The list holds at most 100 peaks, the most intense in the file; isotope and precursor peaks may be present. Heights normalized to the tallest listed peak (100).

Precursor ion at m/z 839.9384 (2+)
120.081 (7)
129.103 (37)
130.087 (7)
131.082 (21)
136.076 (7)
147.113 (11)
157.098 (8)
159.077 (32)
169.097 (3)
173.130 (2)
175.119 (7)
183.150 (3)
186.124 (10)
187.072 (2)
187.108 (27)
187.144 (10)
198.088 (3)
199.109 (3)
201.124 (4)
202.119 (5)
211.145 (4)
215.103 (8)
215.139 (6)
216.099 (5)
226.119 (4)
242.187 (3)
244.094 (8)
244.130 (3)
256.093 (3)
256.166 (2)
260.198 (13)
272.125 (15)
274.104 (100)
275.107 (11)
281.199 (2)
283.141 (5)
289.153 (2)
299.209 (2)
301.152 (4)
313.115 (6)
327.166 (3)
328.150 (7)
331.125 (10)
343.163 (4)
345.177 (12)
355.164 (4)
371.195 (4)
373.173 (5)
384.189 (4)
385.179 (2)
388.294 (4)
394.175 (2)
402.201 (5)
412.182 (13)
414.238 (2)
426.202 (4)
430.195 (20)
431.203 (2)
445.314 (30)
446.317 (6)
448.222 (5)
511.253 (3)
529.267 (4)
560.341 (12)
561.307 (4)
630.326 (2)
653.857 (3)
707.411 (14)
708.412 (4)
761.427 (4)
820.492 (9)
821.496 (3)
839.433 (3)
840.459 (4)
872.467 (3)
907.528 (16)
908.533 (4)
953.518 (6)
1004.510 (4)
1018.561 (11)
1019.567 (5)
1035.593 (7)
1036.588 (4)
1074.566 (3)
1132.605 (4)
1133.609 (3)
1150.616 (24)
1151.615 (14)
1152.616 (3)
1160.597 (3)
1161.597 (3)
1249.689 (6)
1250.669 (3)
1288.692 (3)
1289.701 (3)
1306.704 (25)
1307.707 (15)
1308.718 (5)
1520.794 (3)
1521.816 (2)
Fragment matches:
147.11: y1 +K
260.20: y2 +L
388.29: y3 +K
445.31: y4 +G
560.34: y5 +D
707.41: y6 +F
820.49: y7 +L
907.53: y8 +S
1035.59: y9 +Q
1150.62: y10 +D
1249.69: y11 +V
1306.70: y12 +G
653.86: y12²⁺
1520.79: y14 +DV
159.08: b2 +SA
274.10: b3 +D
373.17: b4 +V
430.20: b5 +G
529.27: b6 +V
129.10: y1-H2O
130.09: y1-NH3
242.19: y2-H2O
1018.56: y9-NH3
1132.61: y10-H2O
1288.69: y12-H2O
256.09: b3-H2O
355.16: b4-H2O
412.18: b5-H2O
511.25: b6-H2O
131.08: a2
345.18: a4
402.20: a5
157.10: int. VG
173.13: int. SL-CO
186.12: int. GK
187.07: int. AD
187.11: int. DV-CO
198.09: int. QS-H2O
201.12: int. SL
215.10: int. DV
216.10: int. QS
244.09: int. DQ
256.17: int. VGV
272.13: int. DVG
299.21: int. GKL
301.15: int. DGK
313.12: int. DQS-H2O
331.13: int. DQS
343.16: int. VDQ
371.20: int. DVGV
414.24: int. DGKL
448.22: int. FDGK
120.08: F immonium
275.11: b3 M+1
431.20: b5 M+1
446.32: y4 M+1
708.41: y6 M+1
821.50: y7 M+1
908.53: y8 M+1
1019.57: y9-NH3 M+1
1036.59: y9 M+1
1133.61: y10-H2O M+1
1151.62: y10 M+1
1152.62: y10 M+2
1289.70: y12-H2O M+1
1307.71: y12 M+1
1308.72: y12 M+2
Assignment: SADVGVDQSLFDGKLK
Est. probability: 0.99
Modified residues: none
Elemental formula: C73H119N19O26
Calculated mass: 1677.8574 Da
Mass error: +2.9 ppm
Explained intensity: 84%
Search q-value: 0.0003
Residues the ladder does not order: S1-A2

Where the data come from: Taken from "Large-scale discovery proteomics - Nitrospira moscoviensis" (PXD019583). This one is from Nitrospira moscoviensis. Sample details: strain: M-1; genome: NZ_CP011801.1; material: cells; medium: NOB mineral salts medium with nitrite; setting: membrane bioreactor, steady state; extract: membrane protein fraction (DDM solubilised). Cleavage enzyme: trypsin. The instrument used was Q Exactive.